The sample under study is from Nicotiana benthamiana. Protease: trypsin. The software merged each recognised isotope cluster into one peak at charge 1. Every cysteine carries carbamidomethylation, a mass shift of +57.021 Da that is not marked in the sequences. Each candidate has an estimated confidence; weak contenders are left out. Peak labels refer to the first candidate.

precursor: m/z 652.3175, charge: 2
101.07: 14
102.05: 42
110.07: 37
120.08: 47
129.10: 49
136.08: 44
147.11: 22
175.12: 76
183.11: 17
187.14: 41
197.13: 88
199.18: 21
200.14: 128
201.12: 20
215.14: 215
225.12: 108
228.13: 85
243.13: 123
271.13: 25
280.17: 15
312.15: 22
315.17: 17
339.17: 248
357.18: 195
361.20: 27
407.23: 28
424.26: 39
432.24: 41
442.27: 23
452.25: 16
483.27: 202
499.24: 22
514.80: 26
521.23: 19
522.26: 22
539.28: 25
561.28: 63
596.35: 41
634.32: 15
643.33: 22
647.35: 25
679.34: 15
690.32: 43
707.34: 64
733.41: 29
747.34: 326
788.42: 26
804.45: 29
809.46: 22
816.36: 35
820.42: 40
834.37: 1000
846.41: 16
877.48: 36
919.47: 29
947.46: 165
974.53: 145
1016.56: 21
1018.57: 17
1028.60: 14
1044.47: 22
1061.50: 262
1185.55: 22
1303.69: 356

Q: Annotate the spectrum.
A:
ion	m/z
y1 +R	175.12
y2 +W	361.20
y3 +A	432.24
y4 +E	561.28
y5 +E	690.32
y6 +G	747.34
y7 +S	834.37
y8 +I	947.46
y9 +N	1061.50
b2 +EL	243.13
b3 +N	357.18
y7-H2O	816.36
y9-NH3	1044.47
b2-H2O	225.12
b3-H2O	339.17
b4-H2O	452.25
b5-H2O	539.28
a1	102.05
a2	215.14
IS-H2O internal	183.11
LN-CO internal	200.14
IS internal	201.12
LN internal	228.13
NIS internal	315.17

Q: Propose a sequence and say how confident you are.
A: ELNISGEEAWR (0.99)

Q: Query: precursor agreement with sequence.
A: The m/z should be 652.3175 in theory, so the error is 0.0 ppm.

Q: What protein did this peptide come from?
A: DNA-damage-repair/toleration protein DRT111, chloroplastic (LOC104245365, A0A1U7YBD3, Nicotiana sylvestris), residues 157 to 167; the same sequence is also encoded elsewhere (other genes: 1).